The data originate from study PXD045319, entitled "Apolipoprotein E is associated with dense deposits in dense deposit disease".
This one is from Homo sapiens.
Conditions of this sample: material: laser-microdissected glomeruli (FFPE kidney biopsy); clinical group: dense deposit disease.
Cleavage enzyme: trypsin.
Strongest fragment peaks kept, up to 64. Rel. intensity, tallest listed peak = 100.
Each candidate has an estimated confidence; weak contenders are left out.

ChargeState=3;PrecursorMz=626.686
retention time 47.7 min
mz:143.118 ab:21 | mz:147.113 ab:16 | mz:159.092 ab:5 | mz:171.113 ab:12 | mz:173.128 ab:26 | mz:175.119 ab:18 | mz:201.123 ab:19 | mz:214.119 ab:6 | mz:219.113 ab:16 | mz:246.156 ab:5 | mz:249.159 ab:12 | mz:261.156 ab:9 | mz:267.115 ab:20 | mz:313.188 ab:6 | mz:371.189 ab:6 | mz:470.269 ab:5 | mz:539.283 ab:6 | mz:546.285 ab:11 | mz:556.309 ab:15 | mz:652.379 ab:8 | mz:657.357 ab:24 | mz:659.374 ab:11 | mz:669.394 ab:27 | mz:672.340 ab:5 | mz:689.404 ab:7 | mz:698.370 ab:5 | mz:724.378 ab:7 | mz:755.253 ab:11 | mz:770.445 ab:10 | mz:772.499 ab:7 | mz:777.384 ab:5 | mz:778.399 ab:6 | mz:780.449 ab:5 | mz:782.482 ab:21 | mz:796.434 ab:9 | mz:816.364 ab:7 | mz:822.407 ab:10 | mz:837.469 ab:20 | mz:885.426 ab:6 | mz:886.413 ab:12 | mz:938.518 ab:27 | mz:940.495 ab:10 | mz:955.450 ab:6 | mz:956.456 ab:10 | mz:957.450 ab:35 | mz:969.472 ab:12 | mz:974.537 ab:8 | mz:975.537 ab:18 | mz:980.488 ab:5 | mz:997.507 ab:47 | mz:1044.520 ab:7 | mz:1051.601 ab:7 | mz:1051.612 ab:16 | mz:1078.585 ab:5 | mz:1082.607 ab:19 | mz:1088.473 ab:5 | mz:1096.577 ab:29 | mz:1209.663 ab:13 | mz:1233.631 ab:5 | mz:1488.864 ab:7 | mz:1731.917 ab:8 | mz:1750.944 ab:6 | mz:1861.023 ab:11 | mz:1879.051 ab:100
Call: KGLEQLLVGGSHLK(fo)ENK
Conf.: 90%
Modified residues: formylation on K14 | Formula: C82H140N24O26 | Theoretical neutral mass: 1877.0371 Da | Backbone bonds with an ion: 11 of 16 | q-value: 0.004 | Source protein: Collagen alpha-1(VI) chain (COL6A1, P12109) | Protein positions: 135-151 | Observed mass: 1877.036 Da
Peak annotations:
m/z 147.113: y1
m/z 214.119: internal-VGG
m/z 261.156: y2
m/z 539.283: b5-NH3
m/z 546.285: y4
m/z 556.309: b5
m/z 659.374: y5
m/z 669.394: b6
m/z 782.482: b7
m/z 796.434: y6
m/z 940.495: y8
m/z 980.488: y9-NH3
m/z 997.507: y9
m/z 1082.607: b11
m/z 1096.577: y10
m/z 1209.663: y11
m/z 1488.864: b14
m/z 1731.917: b16